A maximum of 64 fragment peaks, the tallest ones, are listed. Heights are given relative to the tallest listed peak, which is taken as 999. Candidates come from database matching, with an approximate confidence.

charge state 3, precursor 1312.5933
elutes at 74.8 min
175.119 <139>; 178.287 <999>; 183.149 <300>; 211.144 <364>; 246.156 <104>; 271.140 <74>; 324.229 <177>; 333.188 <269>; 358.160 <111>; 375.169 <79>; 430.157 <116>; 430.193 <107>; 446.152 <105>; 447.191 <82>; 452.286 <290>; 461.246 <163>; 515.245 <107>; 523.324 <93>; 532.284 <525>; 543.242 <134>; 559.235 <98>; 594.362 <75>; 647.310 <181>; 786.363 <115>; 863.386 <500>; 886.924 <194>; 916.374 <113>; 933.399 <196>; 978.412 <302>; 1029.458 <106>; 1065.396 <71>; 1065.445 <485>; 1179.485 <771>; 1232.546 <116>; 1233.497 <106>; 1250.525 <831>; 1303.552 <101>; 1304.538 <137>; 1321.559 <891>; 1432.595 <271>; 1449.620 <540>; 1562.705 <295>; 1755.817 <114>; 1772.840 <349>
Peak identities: 175.119 [y1 +R] | 246.156 [y2 +A] | 333.188 [y3 +S] | 461.246 [y4 +Q] | 532.284 [y5 +A] | 647.310 [y6 +D] | 863.386 [y8 +SE] | 978.412 [y9 +D] | 1065.445 [y10 +S] | 1179.485 [y11 +N] | 1250.525 [y12 +A] | 1321.559 [y13 +A] | 1449.620 [y14 +Q] | 1562.705 [y15 +L] | 1772.840 [y17 +PL] | 886.924 [y17^2] | 430.193 [b4] | 559.235 [b5 +E] | 786.363 [b7 +LN] | 933.399 [b8 +M[Oxidation]] | 1232.546 [b11 +LGE] | 1233.497 [y12-NH3] | 1303.552 [y13-H2O] | 1304.538 [y13-NH3] | 1432.595 [y14-NH3] | 1755.817 [y17-NH3] | 916.374 [b8-NH3] | 1029.458 [b9-NH3] | 183.149 [internal PL-CO] | 211.144 [internal PL] | 271.140 [internal QAA] | 324.229 [internal PLL] | 358.160 [internal DEL] | 375.169 [internal LNM[Oxidation]] | 430.157 [internal GEQD] | 446.152 [internal SNDE] | 447.191 [internal M[Oxidation]LGE] | 452.286 [internal PLLQ] | 523.324 [internal PLLQA] | 594.362 [internal PLLQAA]
Peptide call: LSNDELNM[Oxidation]LGEM[Oxidation]IGEQDIEPLLQAANSDSEDAQSAR [high, 99%]
PTMs: oxidation on M8 and oxidation on M12
Formula: C159H259N45O67S2
Explained intensity: 88%
Bond coverage: 20 of 35
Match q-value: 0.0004
From protein: RNA polymerase-associated protein RapA (rapA, P60241)
Residues: 365-400
Species: Escherichia coli
Order not fixed by the main ion series: L1-D4, L6-N7, L9-E11, M12-E19, P20-L21, S29-E30

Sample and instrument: organism=Escherichia coli. Sample conditions: run type: fraction series; strain: K12; material: affinity pull-down eluate from cell lysate; genotype: SPA-tagged nusG; treatment: anti-FLAG pull-down, bait NusG; extract: sulfo-SDA crosslinked tryptic peptides, peptide size exclusion fraction; fraction: SEC fraction 06. The digesting enzyme was trypsin. Source instrument: Orbitrap Fusion Lumos.